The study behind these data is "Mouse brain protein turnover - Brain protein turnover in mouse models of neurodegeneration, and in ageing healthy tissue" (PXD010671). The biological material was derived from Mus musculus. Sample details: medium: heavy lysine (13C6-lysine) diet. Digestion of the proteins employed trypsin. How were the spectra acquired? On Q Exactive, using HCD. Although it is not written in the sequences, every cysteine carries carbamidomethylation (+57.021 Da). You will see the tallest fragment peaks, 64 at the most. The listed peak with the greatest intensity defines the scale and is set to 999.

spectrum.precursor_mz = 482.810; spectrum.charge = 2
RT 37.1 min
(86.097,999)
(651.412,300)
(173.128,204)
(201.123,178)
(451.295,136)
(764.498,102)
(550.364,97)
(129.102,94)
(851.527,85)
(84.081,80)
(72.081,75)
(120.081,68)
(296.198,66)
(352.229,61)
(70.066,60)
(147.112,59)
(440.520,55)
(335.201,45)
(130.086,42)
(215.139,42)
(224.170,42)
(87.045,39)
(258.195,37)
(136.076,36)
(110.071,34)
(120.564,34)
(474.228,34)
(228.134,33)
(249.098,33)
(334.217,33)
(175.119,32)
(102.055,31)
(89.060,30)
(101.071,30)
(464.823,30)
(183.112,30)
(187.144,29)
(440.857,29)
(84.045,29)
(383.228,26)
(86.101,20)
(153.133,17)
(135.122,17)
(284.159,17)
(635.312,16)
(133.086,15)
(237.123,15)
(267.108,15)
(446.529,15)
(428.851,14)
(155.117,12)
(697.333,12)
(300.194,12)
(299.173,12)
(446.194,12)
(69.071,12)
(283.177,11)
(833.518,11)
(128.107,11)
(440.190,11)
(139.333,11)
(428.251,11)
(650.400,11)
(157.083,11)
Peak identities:
153.13: y1 +K(+6)
224.17: y2 +A
352.23: y3 +Q
451.30: y4 +V
550.36: y5 +V
651.41: y6 +T
764.50: y7 +I
851.53: y8 +S
201.12: b2 +LS
135.12: y1-18
334.22: y3-18
335.20: y3-17
833.52: y8-18
183.11: b2-18
296.20: b3-18
173.13: a2
187.14: internal IT-28
215.14: internal IT
228.13: internal VQ
299.17: internal VQA
300.19: internal TVV
428.25: internal TVVQ
72.08: V immonium
84.05: Q-17 immonium
86.10: L/I immonium
101.07: Q immonium
Suggested sequence: LSITVVQAK(+6) (99%)
Theoretical neutral mass: 963.6060 Da | Protein match: Toll-interacting protein (Tollip, Q9QZ06) | Residues whose order the peaks leave open: none